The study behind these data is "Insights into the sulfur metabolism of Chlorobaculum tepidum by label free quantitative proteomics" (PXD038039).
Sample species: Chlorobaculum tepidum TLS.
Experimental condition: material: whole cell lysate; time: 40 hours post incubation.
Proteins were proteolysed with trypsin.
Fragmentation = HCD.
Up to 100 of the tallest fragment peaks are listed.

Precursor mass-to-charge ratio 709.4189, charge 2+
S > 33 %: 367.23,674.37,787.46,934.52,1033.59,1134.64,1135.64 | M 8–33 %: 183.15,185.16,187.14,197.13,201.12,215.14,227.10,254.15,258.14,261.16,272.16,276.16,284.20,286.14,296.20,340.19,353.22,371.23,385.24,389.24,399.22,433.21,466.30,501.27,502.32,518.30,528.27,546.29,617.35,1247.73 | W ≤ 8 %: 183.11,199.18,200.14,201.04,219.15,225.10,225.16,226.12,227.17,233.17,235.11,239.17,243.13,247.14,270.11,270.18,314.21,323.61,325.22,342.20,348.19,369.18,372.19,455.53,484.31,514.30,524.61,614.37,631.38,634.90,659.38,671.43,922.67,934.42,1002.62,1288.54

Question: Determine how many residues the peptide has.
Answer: A total of 13 residues.

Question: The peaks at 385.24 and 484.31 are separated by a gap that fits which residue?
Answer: gap=99.07; residue=valine (V); residue mass=99.07

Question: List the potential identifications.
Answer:
  AVITVFLGDLLEK 99%

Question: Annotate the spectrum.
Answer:
276.16	y(2)+
389.24	y(3)+
502.32	y(4)+
617.35	y(5)+
674.37	y(6)+
787.46	y(7)+
934.52	y(8)+
1033.59	y(9)+
1134.64	y(10)+
1247.73	y(11)+
284.20	b(3)+
385.24	b(4)+
484.31	b(5)+
631.38	b(6)+
258.14	y(2)-H2O+
371.23	y(3)-H2O+
367.23	b(4)-H2O+
466.30	b(5)-H2O+
183.11	internal TV-H2O
187.14	internal IT-CO
197.13	internal IT-H2O
199.18	internal LL-CO
201.12	internal TV
215.14	internal IT
219.15	internal VF-CO
227.17	internal LL
233.17	internal FL-CO
243.13	internal LE
247.14	internal VF
261.16	internal FL
286.14	internal LGD
296.20	internal VIT-H2O
314.21	internal VIT
342.20	internal DLL
348.19	internal TVF
399.22	internal LGDL
433.21	internal FLGD
1135.64	y(10)+ isotope

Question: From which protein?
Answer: Glutamine synthetase (glnA, Q8KCK4), residues 394 to 406.

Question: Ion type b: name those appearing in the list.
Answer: b3, b4, b5 and b6.

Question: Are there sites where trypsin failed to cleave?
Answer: Count: 0.

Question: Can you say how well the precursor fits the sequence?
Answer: Taking 709.4187 as the calculated m/z, the error equals +0.3 ppm.